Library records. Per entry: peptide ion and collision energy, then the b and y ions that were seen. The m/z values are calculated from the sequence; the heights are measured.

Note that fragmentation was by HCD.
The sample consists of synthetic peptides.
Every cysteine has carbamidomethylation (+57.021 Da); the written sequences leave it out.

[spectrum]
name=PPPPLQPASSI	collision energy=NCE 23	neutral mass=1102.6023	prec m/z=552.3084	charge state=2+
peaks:
132.102 <0.295>[y1] 195.113 <0.023>[b2] 219.134 <0.576>[y2] 306.166 <0.160>[y3] 474.256 <0.504>[y5]
502.302 <0.115>[b5] 602.314 <0.028>[y6] 630.361 <1.000>[b6] 798.451 <0.564>[b8] 885.483 <0.690>[b9]
972.515 <0.449>[b10]

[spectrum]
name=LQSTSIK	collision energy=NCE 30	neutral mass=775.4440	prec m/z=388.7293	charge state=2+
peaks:
147.113 <0.827>[y1] 242.150 <0.575>[b2] 260.197 <0.223>[y2] 329.182 <0.007>[b3] 332.187 <0.010>[y6++]
347.229 <0.172>[y3] 448.277 <0.085>[y4] 535.309 <1.000>[y5] 663.367 <0.443>[y6]

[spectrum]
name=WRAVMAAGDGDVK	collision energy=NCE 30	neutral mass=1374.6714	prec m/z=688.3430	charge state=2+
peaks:
147.113 <0.350>[y1] 246.181 <0.604>[y2] 343.188 <0.066>[b2] 361.208 <0.015>[y3] 418.230 <0.239>[y4]
513.293 <0.054>[b4] 533.257 <0.012>[y5] 565.756 <0.102>[b11++] 590.278 <0.050>[y6] 644.334 <0.078>[b5]
661.315 <0.040>[y7] 715.371 <0.083>[b6] 732.352 <0.037>[y8] 786.408 <0.121>[b7] 843.429 <0.042>[b8]
863.393 <0.025>[y9] 958.456 <0.362>[b9] 1015.478 <0.044>[b10] 1033.498 <0.104>[y11] 1130.505 <1.000>[b11]
1229.573 <0.205>[b12]

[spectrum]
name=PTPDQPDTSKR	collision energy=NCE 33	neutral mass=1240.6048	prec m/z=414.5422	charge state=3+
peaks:
175.119 <0.222>[y1] 199.108 <0.394>[b2] 246.150 <0.117>[y4++] 303.214 <0.093>[y2] 390.246 <0.172>[y3]
416.220 <0.106>[y7++] 491.294 <0.405>[y4] 522.259 <0.448>[y9++] 606.321 <0.132>[y5] 703.373 <1.000>[y6]
831.432 <0.136>[y7] 946.459 <0.227>[y8]

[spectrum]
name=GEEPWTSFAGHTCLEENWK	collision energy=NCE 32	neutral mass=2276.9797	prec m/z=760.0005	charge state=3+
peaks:
147.113 <0.471>[y1] 187.071 <1.000>[b2] 316.114 <0.090>[b3] 333.192 <0.294>[y2] 447.235 <0.192>[y3]
576.278 <0.203>[y4] 599.246 <0.061>[b5] 608.774 <0.120>[y9++] 637.285 <0.148>[y10++] 672.804 <0.176>[y11++]
705.320 <0.135>[y5] 746.338 <0.323>[y12++] 789.854 <0.456>[y13++] 818.404 <0.173>[y6] 840.378 <0.833>[y14++]
916.383 <0.111>[b16++] 933.417 <0.365>[y15++] 978.435 <0.181>[y7] 981.944 <0.265>[y16++] 1062.453 <0.094>[b10]
1079.483 <0.384>[y8] 1216.542 <0.103>[y9] 1273.563 <0.242>[y10] 1344.600 <0.124>[y11] 1578.701 <0.055>[y13]

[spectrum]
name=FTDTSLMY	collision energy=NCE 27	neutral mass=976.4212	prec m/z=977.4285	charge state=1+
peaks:
182.081 <0.106>[y1] 249.123 <0.461>[b2] 313.122 <0.372>[y2] 364.150 <0.464>[b3] 465.198 <0.611>[b4]
552.230 <0.448>[b5] 665.314 <1.000>[b6] 796.355 <0.417>[b7]

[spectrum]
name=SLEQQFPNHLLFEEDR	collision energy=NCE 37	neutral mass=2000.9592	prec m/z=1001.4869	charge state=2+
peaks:
175.119 <0.452>[y1] 201.123 <0.445>[b2] 290.146 <0.267>[y2] 330.166 <0.220>[b3] 419.188 <0.157>[y3]
458.225 <0.118>[b4] 548.231 <0.129>[y4] 586.283 <0.069>[b5] 695.299 <0.240>[y5] 808.384 <0.328>[y6]
921.468 <0.345>[y7] 1058.526 <0.179>[y8] 1172.569 <0.103>[y9] 1269.622 <1.000>[y10] 1416.691 <0.287>[y11]